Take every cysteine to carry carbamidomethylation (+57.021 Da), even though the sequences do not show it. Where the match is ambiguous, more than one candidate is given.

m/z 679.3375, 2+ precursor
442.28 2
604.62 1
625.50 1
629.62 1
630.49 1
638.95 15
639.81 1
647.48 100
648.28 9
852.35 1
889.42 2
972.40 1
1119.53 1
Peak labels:
ion	m/z
b4+	442.28
b8+	889.42
Putative peptide: RVGEQFTAM(ox)FR, probability 60%
Precursor neutral mass: 1356.660 Da

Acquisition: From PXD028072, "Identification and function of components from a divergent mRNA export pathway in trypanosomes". The specimen is from Trypanosoma cruzi Dm28c. Conditions of this sample: strain: Dm28c; genotype: wild type. Protease: trypsin. Instrument of acquisition: LTQ Orbitrap XL ETD. Low-resolution MS/MS; allow 0.5 m/z on fragment masses.